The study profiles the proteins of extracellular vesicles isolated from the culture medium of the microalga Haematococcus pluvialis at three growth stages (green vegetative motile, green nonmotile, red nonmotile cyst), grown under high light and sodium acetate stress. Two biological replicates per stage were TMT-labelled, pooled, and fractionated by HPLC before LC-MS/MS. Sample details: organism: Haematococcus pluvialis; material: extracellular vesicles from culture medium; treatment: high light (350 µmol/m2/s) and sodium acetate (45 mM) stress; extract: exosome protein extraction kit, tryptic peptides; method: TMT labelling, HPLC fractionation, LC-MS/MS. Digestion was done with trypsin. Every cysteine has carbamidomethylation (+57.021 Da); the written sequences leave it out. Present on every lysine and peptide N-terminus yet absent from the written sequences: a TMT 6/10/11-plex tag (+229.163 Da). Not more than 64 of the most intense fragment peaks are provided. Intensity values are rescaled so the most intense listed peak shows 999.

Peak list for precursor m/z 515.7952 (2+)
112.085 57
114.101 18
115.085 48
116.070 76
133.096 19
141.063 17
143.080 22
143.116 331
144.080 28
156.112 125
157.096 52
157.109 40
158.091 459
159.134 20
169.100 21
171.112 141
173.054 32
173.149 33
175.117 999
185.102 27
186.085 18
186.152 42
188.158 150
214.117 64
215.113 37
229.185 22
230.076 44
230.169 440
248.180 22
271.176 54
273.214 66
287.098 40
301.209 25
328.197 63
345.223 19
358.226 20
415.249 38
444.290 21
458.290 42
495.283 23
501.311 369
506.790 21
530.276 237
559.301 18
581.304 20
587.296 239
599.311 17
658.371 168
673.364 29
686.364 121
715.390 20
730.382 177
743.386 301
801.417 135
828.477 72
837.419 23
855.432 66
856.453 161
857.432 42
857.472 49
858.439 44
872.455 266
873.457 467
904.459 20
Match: AGGDGVGLR
Certainty: 99%
Mods: only the fixed ones
Chemical formula: C40[13C]4H76N13[15N]O14
Mass error: -1.1 ppm
Matched intensity: 68%
Cleavages seen: 8 of 8
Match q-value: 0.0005
Stretches of unproven order: none
Annotated peaks: y1 = 175.117, y3 = 345.223, y4 = 444.290, y5 = 501.311, y7 = 673.364, y8 = 730.382, b1 = 301.209, b2 = 358.226, b3 = 415.249, b4 = 530.276, b5 = 587.296, b6 = 686.364, b7 = 743.386, y1-H2O = 157.109, y1-NH3 = 158.091, y2-NH3 = 271.176, y3-NH3 = 328.197, y6-NH3 = 599.311, a1 = 273.214, a5 = 559.301, a6 = 658.371, a7 = 715.390, prec-H2O++ = 506.790, int GL-CO = 143.116, int GV = 157.096, int GL = 171.112, int GD = 173.054, int GVG = 214.117, int GGD = 230.076, int GGDG = 287.098, imm R-NH3 = 112.085, tag ion = 230.169